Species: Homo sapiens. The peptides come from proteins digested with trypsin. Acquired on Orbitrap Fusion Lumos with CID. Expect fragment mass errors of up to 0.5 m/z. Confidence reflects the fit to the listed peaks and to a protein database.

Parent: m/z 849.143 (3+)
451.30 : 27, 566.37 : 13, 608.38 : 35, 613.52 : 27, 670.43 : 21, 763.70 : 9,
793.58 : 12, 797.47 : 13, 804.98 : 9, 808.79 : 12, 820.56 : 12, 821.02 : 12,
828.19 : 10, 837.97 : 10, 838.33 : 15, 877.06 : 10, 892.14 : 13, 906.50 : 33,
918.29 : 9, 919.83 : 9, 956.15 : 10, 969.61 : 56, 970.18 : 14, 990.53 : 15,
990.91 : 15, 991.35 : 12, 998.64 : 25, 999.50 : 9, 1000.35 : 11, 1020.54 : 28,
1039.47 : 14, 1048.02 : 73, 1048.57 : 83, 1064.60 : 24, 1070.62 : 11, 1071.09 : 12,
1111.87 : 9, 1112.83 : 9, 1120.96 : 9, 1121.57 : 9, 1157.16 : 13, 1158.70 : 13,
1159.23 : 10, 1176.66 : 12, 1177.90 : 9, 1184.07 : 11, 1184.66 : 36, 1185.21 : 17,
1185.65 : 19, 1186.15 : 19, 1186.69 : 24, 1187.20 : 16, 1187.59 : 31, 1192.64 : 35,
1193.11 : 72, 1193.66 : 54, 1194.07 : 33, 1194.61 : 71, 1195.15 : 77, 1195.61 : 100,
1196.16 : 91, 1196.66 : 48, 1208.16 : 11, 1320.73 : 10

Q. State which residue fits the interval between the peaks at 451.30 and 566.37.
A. The gap is 115.07, which matches aspartate (D), residue mass 115.03.

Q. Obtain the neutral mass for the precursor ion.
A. First m/z − 1.00728, then × 3: 2544.407 Da.

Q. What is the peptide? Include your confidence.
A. (+304.21)-TSDANINWNNLK(+304.21)DK(+304.21) (99%)

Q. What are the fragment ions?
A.
| m/z | ion |
|---|---|
| 1048.02 | b13^2+ |
| 969.61 | y11^2+ |
| 608.38 | b3 |
| 906.50 | b6 |
| 1020.54 | b7 |
| 451.30 | y1 |
| 613.52 | y5^2+ |
| 998.64 | y3 |
| 670.43 | y6^2+ |
| 990.91 | b12^2+ |
| 566.37 | y2 |
| 820.56 | y8^2+ |
| 1070.62 | y13^2+ |
| 877.06 | y9^2+ |
| 1320.73 | b9 |
| 999.50 | y3 M+1 |
| 763.70 | y7^2+ |
| 1111.87 | y4 |

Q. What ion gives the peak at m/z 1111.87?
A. That peak, m/z 1111.87, is y4: the last 4 residues (LKDK), charge 1+.

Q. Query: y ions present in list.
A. y1, y2, y3, y4, y5, y6, y7, y8, y9, y11 and y13.

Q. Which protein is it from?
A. Serotransferrin (TF, Q29443, Bos taurus), residues 457 to 470.